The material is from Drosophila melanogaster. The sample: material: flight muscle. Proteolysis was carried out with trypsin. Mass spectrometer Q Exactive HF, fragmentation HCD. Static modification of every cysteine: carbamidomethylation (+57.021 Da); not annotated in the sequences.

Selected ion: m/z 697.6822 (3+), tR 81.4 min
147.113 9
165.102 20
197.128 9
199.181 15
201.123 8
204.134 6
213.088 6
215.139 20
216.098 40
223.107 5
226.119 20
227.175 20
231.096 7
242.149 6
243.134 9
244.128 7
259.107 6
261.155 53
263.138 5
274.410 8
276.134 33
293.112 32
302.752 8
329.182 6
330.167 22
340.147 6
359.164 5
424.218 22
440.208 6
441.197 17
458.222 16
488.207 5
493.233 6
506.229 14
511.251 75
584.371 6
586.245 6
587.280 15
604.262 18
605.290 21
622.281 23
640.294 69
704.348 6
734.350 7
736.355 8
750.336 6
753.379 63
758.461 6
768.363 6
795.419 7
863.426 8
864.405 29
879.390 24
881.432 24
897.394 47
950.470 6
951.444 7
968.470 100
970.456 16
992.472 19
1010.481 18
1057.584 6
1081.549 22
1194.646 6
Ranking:
* FQTEVYELLSQIESYNK | 0.99
Molecular formula: C95H143N21O32; Calculated mass: 2090.0208 Da; Bonds covered: 14 of 16; Protein: Paramyosin, long form (Prm, P35415); Residues: 153-169; Protein's organism: Drosophila melanogaster; Precursor neutral mass: 2090.025 Da
Ion assignments: 147.113 (y1) | 199.181 (int(LL-CO)) | 201.123 (int(LS)) | 213.088 (int(TE-H2O)) | 215.139 (int(EL-CO)) | 216.098 (int(SQ)) | 227.175 (int(LL)) | 231.096 (int(TE)) | 242.149 (int(QI)) | 243.134 (int(EL)) | 244.128 (y2-NH3) | 259.107 (b2-NH3) | 261.155 (y2) | 263.138 (int(VY)) | 276.134 (b2) | 293.112 (int(YE)) | 329.182 (int(LSQ)) | 330.167 (int(TEV)) | 424.218 (y3) | 458.222 (int(QTEV)) | 488.207 (b4-H2O) | 493.233 (y4-H2O) | 506.229 (b4) | 511.251 (y4) | 587.280 (b5-H2O) | 605.290 (b5) | 622.281 (y5-H2O) | 640.294 (y5) | 736.355 (y6-NH3) | 750.336 (b6-H2O) | 753.379 (y6) | 768.363 (b6) | 863.426 (y7-H2O) | 864.405 (y7-NH3) | 879.390 (b7-H2O) | 881.432 (y7) | 897.394 (b7) | 950.470 (y8-H2O) | 951.444 (y8-NH3) | 968.470 (y8) | 992.472 (b8-H2O) | 1010.481 (b8) | 1081.549 (y9) | 1194.646 (y10)